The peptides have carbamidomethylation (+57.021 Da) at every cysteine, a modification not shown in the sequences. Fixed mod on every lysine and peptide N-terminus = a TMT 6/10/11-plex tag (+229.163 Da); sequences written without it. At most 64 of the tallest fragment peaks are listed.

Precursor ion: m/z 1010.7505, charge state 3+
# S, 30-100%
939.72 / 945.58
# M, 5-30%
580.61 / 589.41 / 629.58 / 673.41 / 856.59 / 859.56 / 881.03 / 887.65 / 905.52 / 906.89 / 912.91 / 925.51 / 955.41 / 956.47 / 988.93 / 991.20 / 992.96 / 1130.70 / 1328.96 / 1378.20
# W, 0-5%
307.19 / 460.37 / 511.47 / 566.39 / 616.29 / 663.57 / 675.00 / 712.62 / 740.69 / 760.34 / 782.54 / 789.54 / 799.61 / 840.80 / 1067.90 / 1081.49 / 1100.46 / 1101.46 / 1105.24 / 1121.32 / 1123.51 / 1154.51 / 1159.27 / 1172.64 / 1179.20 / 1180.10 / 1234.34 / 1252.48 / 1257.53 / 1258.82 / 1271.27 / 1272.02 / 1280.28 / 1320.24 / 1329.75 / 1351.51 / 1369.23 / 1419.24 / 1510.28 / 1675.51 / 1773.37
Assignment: TEEPLGS(ph)PHPS(ph)GTVES(ph)PGEGPQDTR - probable; else TEEPLGS(ph)PHPSGT(ph)VES(ph)PGEGPQDTR - outside chance
Same sequence; the site is what is uncertain.
PTMs: phosphorylation on S7, phosphorylation on S11 and phosphorylation on S16
Elemental formula: C114[13C]4H188N32[15N]O54P3
Calculated monoisotopic mass: 3029.2297 Da
Bond coverage: 9 of 24
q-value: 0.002
Protein's organism: Homo sapiens
Observed mass: 3029.230 Da
Annotated peaks for the leading candidate:
* 580.61 = b_9-98^2
* 589.41 = b_3
* 629.58 = b_9^2
* 673.41 = y_6
* 799.61 = b_5
* 856.59 = b_6
* 859.56 = y_8
* 881.03 = b_14-18^2
* 887.65 = y_16^2
* 905.52 = b_15-98^2
* 906.89 = y_17-98^2
* 925.51 = b_7-98
* 945.58 = b_15-18^2
* 955.41 = y_18-98^2
* 956.47 = y_9
* 988.93 = b_16-98^2
* 1123.51 = y_10
* 1130.70 = b_19-98^2
* 1154.51 = y_11-98
* 1159.27 = b_20-98^2
* 1172.64 = y_22-98^2
* 1257.53 = b_9
* 1328.96 = b_23-98^2
* 1378.20 = b_23^2

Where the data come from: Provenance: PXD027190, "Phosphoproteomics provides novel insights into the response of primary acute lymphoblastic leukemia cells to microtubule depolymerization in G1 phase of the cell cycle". Taxon: Homo sapiens. Sample details: strain: ALL-5 primary acute lymphoblastic leukemia cells; material: cells (G1 phase, elutriated); health: acute lymphoblastic leukemia; medium: Iscove's Modified Dulbecco's Medium with supplements; extract: phosphopeptide enriched (TiO2 and Fe-NTA). Digested with trypsin. Recorded on Orbitrap Fusion Lumos. Fragment masses are of low resolution, good to about 0.5 m/z.